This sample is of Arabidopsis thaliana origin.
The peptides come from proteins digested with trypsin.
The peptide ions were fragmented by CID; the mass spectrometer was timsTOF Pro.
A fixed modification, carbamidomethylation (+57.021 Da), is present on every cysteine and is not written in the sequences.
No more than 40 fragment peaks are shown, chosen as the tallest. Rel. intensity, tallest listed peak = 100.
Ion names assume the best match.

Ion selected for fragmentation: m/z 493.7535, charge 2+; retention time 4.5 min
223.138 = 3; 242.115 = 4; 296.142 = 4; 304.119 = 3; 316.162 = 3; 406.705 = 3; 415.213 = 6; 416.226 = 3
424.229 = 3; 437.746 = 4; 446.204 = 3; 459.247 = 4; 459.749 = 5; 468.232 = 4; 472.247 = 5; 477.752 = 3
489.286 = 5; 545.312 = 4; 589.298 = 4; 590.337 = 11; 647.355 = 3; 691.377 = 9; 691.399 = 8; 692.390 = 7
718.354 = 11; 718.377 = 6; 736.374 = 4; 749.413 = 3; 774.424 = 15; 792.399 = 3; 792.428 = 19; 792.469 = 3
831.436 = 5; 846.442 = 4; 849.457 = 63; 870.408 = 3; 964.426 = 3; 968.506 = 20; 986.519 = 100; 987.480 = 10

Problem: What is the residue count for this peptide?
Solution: Length: 10 residues.

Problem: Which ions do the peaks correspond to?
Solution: 296.142 -> b3; 406.705 -> b9^2+; 416.226 -> y9-18^2+; 489.286 -> y5; 590.337 -> y6; 691.377 -> y7; 774.424 -> y8-18; 792.428 -> y8; 831.436 -> y9-18; 849.457 -> y9; 986.519 -> p

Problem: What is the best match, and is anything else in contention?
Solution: {"HGTTTGVSAR": "very strong, 99%"}

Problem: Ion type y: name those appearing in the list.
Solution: y5, y6, y7, y8 and y9.

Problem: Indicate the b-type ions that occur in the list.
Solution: b3 and b9.

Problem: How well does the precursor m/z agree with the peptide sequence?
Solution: The theoretical m/z is 493.7543, which gives an error of -1.7 ppm.

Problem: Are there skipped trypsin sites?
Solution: None were missed.